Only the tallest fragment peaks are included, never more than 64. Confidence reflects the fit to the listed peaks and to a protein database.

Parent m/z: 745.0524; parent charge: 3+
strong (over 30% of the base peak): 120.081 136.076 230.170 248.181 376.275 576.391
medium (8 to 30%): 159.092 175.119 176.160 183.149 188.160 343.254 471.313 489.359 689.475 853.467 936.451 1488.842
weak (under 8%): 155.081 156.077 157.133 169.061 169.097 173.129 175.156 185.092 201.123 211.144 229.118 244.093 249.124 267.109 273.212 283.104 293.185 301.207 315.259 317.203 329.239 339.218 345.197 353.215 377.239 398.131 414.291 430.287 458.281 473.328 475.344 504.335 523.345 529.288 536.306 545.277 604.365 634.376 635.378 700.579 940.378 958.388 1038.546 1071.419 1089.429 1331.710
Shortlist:
1. EGNDLYHEMIEGGVISLK[TMT6plex], 90%
Molecular formula: C95[13C]4H158N23[15N]O32S; Neutral mass: 2232.135 Da; Residues whose order the peaks leave open: E1-E8, I10-V14
Annotated peaks: {"immonium Y": 136.08, "b2-H2O": 169.06, "cleaved tag": 230.17, "internal-EGG": 244.09, "b3-H2O": 283.10, "y1": 376.28, "b4-H2O": 398.13, "y2": 489.36, "y3": 576.39, "y4": 689.48, "b8-H2O": 940.38, "b8": 958.39, "b9-H2O": 1071.42, "b9": 1089.43}

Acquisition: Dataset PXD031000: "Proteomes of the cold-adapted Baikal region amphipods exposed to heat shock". Sample conditions: organism: Eulimnogammarus verrucosus; material: whole body; mixed conditions: heat shock (24.6 °C, 24 h), control 6 °C before and after exposition, pooled reference. The proteins were cleaved with trypsin. Instrument for these spectra: Q Exactive. Processing: isotope clusters collapsed and converted to charge 1; other peaks left as measured.